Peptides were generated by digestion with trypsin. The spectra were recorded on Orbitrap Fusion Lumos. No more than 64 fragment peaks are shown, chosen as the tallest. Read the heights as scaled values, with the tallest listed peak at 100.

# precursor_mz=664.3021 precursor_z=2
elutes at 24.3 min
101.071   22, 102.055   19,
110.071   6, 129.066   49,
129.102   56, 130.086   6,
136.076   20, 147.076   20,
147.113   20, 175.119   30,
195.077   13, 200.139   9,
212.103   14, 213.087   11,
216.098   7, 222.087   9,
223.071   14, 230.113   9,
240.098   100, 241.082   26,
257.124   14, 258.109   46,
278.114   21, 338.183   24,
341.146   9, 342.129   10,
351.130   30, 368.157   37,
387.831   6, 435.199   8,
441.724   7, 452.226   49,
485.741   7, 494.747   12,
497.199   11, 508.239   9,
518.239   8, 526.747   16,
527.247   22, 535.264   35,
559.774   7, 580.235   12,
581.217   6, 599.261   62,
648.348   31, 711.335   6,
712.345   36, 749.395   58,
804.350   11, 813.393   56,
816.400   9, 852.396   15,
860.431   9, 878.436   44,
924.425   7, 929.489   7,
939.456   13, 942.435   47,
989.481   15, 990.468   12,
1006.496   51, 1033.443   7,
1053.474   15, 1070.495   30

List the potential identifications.
EQQETLM(ox)NYR
Match probability: 0.99

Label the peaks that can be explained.
| m/z | ion |
|---|---|
| 175.119 | y1 |
| 338.183 | y2 |
| 452.226 | y3 |
| 599.261 | y4 |
| 712.345 | y5 |
| 813.393 | y6 |
| 942.435 | y7 |
| 1070.495 | y8 |
| 258.109 | b2 |
| 435.199 | y3-NH3 |
| 535.264 | y4-CH4SO |
| 648.348 | y5-CH4SO |
| 749.395 | y6-CH4SO |
| 878.436 | y7-CH4SO |
| 924.425 | y7-H2O |
| 1006.496 | y8-CH4SO |
| 1053.474 | y8-NH3 |
| 526.747 | y8-H2O++ |
| 240.098 | b2-H2O |
| 241.082 | b2-NH3 |
| 368.157 | b3-H2O |
| 497.199 | b4-H2O |
| 711.335 | b6-H2O |
| 102.055 | a1 |
| 230.113 | a2 |
| 257.124 | int. QQ |
| 278.114 | int. NY |
| 101.071 | imm(Q) |
| 136.076 | imm(Y) |

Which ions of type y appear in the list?
y1, y2, y3, y4, y5, y6, y7 and y8.

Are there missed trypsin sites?
It has none.

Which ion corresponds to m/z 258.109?
Ion: b2. m/z: 258.109. Corresponds to the first 2 residues (EQ), charge 1+.